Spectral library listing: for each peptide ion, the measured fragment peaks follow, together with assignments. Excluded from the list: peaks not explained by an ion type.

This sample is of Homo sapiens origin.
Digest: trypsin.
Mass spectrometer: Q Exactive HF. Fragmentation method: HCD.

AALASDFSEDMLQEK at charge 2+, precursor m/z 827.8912
• <p m="120.081" h="100"/> = Imm-F
• <p m="129.102" h="49"/> = y1-H2O
• <p m="130.086" h="30"/> = y1-NH3
• <p m="143.081" h="26"/> = b2
• <p m="147.113" h="53"/> = y1
• <p m="256.165" h="92"/> = b3
• <p m="258.142" h="24"/> = y2-H2O
• <p m="276.157" h="20"/> = y2
• <p m="327.202" h="19"/> = b4
• <p m="387.189" h="42"/> = y3-NH3
• <p m="404.213" h="25"/> = y3
• <p m="511.251" h="66"/> = b6-H2O
• <p m="517.291" h="21"/> = y4
• <p m="529.262" h="81"/> = b6
• <p m="648.348" h="30"/> = y5
• <p m="763.367" h="24"/> = b8
• <p m="979.446" h="41"/> = y8
• <p m="1126.504" h="31"/> = y9
• <p m="1241.530" h="23"/> = y10
• <p m="1328.565" h="48"/> = y11
• <p m="1399.611" h="22"/> = y12
Assignment confidence: 0.99

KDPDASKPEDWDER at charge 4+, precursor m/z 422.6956
• <p m="158.092" h="10"/> = y1-NH3
• <p m="159.091" h="70"/> = Imm-W
• <p m="175.119" h="78"/> = y1
• <p m="226.118" h="26"/> = b2-H2O
• <p m="227.103" h="21"/> = b2-NH3
• <p m="244.130" h="21"/> = b2
• <p m="284.124" h="12"/> = int. PDA
• <p m="286.148" h="13"/> = y2-H2O
• <p m="294.624" h="12"/> = y4-NH3++
• <p m="304.161" h="100"/> = y2
• <p m="328.113" h="9"/> = int. DPD
• <p m="341.182" h="12"/> = b3
• <p m="342.131" h="13"/> = int. PED
• <p m="419.188" h="59"/> = y3
• <p m="456.209" h="22"/> = b4
• <p m="542.245" h="12"/> = b10++
• <p m="605.264" h="7"/> = y4
• <p m="946.392" h="12"/> = y7
Assignment confidence: 0.99

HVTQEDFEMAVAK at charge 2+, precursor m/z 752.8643
• <p m="120.081" h="28"/> = Imm-F
• <p m="129.102" h="43"/> = y1-H2O
• <p m="130.086" h="19"/> = y1-NH3
• <p m="147.113" h="34"/> = y1
• <p m="200.139" h="8"/> = y2-H2O
• <p m="201.124" h="10"/> = y2-NH3
• <p m="209.140" h="100"/> = a2
• <p m="218.151" h="28"/> = y2
• <p m="219.151" h="8"/> = y2 iso1
• <p m="237.135" h="80"/> = b2
• <p m="242.151" h="6"/> = int. AVA
• <p m="317.219" h="16"/> = y3
• <p m="338.183" h="7"/> = b3
• <p m="388.258" h="8"/> = y4
• <p m="519.295" h="11"/> = y5
• <p m="559.239" h="9"/> = b9++
• <p m="595.283" h="7"/> = b5
• <p m="710.317" h="10"/> = b6
• <p m="743.861" h="14"/> = parent-H2O++
• <p m="744.352" h="11"/> = parent-NH3++
• <p m="795.416" h="7"/> = y7
• <p m="857.380" h="7"/> = b7
• <p m="910.428" h="7"/> = y8
• <p m="986.424" h="31"/> = b8
• <p m="1039.488" h="9"/> = y9
• <p m="1117.472" h="11"/> = b9
• <p m="1188.495" h="19"/> = b10
• <p m="1268.578" h="40"/> = y11
Assignment confidence: 0.99